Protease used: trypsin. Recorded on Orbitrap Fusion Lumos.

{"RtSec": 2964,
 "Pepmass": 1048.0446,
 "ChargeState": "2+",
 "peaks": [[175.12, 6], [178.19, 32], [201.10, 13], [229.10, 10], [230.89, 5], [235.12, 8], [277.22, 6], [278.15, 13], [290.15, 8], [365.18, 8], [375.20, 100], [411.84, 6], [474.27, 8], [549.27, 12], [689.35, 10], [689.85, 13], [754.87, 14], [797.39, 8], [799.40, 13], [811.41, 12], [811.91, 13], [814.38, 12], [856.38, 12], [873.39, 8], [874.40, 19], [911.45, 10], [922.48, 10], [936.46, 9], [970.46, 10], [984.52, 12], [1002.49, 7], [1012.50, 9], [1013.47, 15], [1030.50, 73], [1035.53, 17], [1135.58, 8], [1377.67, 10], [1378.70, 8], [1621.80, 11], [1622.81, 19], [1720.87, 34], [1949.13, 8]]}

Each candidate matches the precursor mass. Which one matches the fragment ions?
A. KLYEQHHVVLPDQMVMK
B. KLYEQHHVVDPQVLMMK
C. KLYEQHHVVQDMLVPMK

(C)

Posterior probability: 0.99
Identified fragments: y2 (278.15); y3 (375.20); y4 (474.27); b6 (799.40); b7 (936.46); b8 (1035.53); b11 (1377.67); b11++ (689.35); b12++ (754.87); b13 (1621.80); b13++ (811.41); b14 (1720.87); b11++ M+1 (689.85); b13++ M+1 (811.91); b13 M+1 (1622.81)